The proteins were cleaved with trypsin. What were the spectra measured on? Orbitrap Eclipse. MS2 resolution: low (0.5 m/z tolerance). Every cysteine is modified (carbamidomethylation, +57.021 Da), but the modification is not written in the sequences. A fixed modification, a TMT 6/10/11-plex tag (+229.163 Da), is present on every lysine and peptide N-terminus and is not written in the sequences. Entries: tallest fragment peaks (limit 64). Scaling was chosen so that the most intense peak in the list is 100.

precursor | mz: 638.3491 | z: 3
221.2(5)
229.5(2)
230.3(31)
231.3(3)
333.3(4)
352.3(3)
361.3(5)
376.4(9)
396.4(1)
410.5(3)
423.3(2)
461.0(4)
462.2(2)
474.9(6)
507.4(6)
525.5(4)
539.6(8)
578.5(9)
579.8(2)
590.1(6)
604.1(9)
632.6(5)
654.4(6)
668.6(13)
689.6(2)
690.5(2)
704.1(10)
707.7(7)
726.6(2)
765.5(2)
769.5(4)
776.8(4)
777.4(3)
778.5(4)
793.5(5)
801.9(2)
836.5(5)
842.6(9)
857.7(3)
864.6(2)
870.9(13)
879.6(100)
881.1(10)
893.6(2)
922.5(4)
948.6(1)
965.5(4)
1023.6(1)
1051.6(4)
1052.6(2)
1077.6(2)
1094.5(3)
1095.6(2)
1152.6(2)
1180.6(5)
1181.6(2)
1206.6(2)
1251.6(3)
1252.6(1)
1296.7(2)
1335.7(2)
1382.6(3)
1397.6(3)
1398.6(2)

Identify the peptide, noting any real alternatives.
  MTKEEEEAMK - 99%

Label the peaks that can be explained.
333.3 a1
361.3 b1
376.4 y1
462.2 b2
507.4 y2
578.5 y3
604.1 b6 2+
668.6 b7 2+
704.1 b8 2+
726.6 y8 2+
769.5 b9 2+
836.5 y5
965.5 y6
1094.5 y7
1095.6 y7 isotope
1335.7 b7

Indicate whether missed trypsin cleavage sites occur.
Cleavage was missed after K3, for a total of 1.

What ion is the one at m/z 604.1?
What appears at m/z 604.1 is b6 2+, namely the first 6 residues (MTKEEE), charge 2+.

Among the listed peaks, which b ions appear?
b1, b2, b6, b7, b8 and b9.

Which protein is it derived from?
Sodium/glucose cotransporter 1 (Slc5a1, Q8C3K6), residues 621 to 630.